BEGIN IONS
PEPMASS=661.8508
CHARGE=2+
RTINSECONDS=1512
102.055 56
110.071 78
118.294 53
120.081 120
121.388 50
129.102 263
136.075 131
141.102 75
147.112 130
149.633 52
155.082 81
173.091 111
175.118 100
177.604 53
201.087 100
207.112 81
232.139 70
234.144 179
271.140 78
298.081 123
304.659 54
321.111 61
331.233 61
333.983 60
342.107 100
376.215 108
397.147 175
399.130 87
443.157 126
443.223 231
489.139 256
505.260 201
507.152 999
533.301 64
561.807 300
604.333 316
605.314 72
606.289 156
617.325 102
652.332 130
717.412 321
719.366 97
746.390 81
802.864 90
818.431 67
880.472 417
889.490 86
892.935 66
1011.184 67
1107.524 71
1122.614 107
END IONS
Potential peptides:
* AEK[GG]YIVEAASK, probability 99%
Molecular formula: C58H95N15O20; Theoretical neutral mass: 1321.6878 Da; Cleavages seen: 8 of 10; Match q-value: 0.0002; Neutral mass: 1321.687 Da; Residues the ladder does not order: A1-E2
Interpreted peaks:
* 880.472 = y8
* 717.412 = y7
* 604.333 = y6
* 561.807 = y9²⁺
* 129.102 = y1-H2O
* 443.223 = b3
* 505.260 = y5
* 234.144 = y2
* 606.289 = b4
* 136.075 = imm. Y
* 147.112 = y1
* 173.091 = a2
* 376.215 = y4
* 1122.614 = y9
* 617.325 = y10-H2O²⁺
* 201.087 = b2
* 719.366 = b5
* 818.431 = b6
* 102.055 = imm. E

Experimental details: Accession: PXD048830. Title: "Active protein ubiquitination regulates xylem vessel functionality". Organism(s): Arabidopsis thaliana. Experimental condition: material: seedling; treatment: dexamethasone (DEX); dose: 10 uM; time: 6 h; medium: Murashige and Skoog medium; extract: ubiquitin remnant (K-ε-GG) peptide immunoprecipitation. Peptides were generated by digestion with trypsin. The instrument in this experiment was Q Exactive Plus; ions were fragmented by HCD.